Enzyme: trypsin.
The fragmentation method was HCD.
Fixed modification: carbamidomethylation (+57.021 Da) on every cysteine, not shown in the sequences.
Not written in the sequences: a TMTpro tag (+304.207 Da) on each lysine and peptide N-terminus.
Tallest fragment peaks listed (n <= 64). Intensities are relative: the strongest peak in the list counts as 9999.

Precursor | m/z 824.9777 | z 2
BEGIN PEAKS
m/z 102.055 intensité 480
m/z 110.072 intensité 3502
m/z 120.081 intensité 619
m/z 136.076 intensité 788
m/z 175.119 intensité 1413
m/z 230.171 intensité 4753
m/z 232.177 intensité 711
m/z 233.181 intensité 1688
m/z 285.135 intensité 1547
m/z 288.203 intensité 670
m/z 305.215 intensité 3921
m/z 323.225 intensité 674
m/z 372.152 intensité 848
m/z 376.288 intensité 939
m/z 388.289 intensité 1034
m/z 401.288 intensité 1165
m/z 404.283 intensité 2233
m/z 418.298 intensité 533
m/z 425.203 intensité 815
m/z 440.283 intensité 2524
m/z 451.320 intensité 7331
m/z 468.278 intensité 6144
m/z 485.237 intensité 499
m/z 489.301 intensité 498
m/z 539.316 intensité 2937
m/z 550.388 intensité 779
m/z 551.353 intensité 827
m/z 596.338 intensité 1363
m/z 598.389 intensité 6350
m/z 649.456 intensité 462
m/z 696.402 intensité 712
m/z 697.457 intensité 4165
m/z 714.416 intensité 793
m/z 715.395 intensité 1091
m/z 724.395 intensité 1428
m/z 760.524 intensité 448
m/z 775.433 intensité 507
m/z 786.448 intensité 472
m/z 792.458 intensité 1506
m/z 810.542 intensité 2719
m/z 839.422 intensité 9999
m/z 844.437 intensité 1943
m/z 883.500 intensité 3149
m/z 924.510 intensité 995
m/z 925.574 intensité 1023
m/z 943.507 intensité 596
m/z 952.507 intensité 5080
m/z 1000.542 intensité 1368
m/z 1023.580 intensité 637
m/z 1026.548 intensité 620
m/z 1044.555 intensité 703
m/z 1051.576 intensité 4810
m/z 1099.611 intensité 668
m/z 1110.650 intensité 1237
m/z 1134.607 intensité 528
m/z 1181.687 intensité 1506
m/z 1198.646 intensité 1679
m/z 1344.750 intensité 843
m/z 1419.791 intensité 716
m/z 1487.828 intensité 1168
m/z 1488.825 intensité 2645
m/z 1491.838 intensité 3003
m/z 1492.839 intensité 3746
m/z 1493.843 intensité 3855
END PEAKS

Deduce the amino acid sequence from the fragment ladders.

The precursor at m/z 824.9777, charge 2+, has a neutral mass of 1647.941 Da.

y series, reading in from the C-terminus, initial value water plus a proton (19.018):
y1 451.320: +432.302 = K(+304.21)
y2 598.389: +147.069 = F
y3 697.457: +99.068 = V
y4 810.542: +113.085 = L/I
y5 925.574: +115.032 = D
y7 1110.650: +185.076 = maybe A + N, or G + Q; order not shown
y8 1181.687: +71.037 = A
Last y ion to whole peptide (MH+): 467.26 = Y with the terminal +304.21

Starting from a proton (1.007), the b series reads from the N-terminus:
b1 468.278: +467.271 = Y with the terminal +304.21
b2 539.316: +71.038 = A
b3 596.338: +57.022 = G
b4 724.395: +128.057 = Q
b5 839.422: +115.027 = D
b6 952.507: +113.085 = L/I
b7 1051.576: +99.069 = V
b8 1198.646: +147.070 = F
Delta mass, final b ion to full peptide (MH+ minus water): 432.29 = K(+304.21)

We match the spectrum to YAGQDIVFK, calculated mass 1647.948 Da. Caveat: nothing in these steps tells L from I.

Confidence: strong
Annotated peaks: 120.081 is immonium F, 136.076 is immonium Y, 305.215 is cleaved tag, 372.152 is int AGQD, 440.283 is a(1), 451.320 is y(1), 468.278 is b(1), 539.316 is b(2), 596.338 is b(3), 598.389 is y(2), 696.402 is a(4), 697.457 is y(3), 724.395 is b(4), 810.542 is y(4), 839.422 is b(5), 924.510 is a(6), 925.574 is y(5), 952.507 is b(6), 1023.580 is a(7), 1051.576 is b(7), 1110.650 is y(7), 1181.687 is y(8), 1198.646 is b(8)
Apparently also in the isolation window: VFYTGQVVK (2+, m/z 825.00): 550.388 is y(2), 551.353 is b(2), 649.456 is y(3), 714.416 is b(3), 1000.542 is b(6), 1099.611 is b(7)